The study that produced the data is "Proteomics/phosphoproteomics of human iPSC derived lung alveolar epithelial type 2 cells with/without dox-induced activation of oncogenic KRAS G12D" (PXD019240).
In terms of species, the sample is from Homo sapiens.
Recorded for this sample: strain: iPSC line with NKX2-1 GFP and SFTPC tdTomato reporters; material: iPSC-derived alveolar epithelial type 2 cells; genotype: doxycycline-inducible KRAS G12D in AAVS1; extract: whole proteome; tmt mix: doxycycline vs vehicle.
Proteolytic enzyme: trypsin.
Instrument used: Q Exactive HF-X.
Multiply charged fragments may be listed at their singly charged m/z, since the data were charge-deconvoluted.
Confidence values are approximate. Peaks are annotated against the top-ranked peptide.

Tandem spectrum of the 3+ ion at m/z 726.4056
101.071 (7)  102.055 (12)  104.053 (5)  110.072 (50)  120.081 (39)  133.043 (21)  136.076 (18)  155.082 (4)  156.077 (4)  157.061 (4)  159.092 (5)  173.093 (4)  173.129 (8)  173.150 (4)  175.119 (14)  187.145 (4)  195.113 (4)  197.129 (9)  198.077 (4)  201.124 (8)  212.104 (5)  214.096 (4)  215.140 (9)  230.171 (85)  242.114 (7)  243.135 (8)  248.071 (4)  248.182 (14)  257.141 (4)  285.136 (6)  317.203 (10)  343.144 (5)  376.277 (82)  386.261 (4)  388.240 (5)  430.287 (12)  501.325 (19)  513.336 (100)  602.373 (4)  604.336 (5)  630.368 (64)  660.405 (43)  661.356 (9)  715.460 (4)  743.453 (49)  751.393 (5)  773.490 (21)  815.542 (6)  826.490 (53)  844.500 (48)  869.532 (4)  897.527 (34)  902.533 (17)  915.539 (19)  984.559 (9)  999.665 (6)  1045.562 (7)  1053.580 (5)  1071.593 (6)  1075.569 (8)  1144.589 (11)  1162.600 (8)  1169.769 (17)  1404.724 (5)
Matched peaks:
- 102.055: imm. E
- 110.072: imm. H
- 120.081: imm. F
- 133.043: imm. C(cam)
- 155.082: TA-H2O internal
- 173.093: TA internal
- 173.129: SI-CO internal
- 187.145: LT-CO internal
- 197.129: LT-H2O internal
- 201.124: SI internal
- 215.140: LT internal
- 230.171: cleaved tag
- 243.135: EL internal
- 248.071: C(+57.02)S internal
- 257.141: FH-CO internal
- 285.136: FH internal
- 317.203: b1
- 376.277: y1
- 430.287: b2
- 501.325: b3
- 513.336: y2
- 602.373: a4
- 630.368: b4
- 660.405: y3
- 715.460: a5
- 743.453: b5
- 773.490: y4
- 826.490: b6-H2O
- 844.500: b6
- 897.527: b7-H2O
- 902.533: y5
- 915.539: b7
- 1075.569: b8
- 1144.589: b9-H2O
- 1162.600: b9
- 1404.724: b11
Ranked matches:
1. (+229.16)-SLAELTAC(+57.02)SIELFHK(+229.16) - 0.99
Modified residues: a TMT 6/10/11-plex tag on the N-terminus, carbamidomethylation on C8 and a TMT 6/10/11-plex tag on K15; Chemical formula: C92[13C]8H163N21[15N]2O28S; Theoretical neutral mass: 2176.1968 Da; Precursor error: -0.8 ppm; Intensity explained: 82%; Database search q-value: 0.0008; Protein match: Protein FAM114A2 (FAM114A2, Q9NRY5); Species: Homo sapiens; Neutral mass: 2176.195 Da; Residues whose order the peaks leave open: none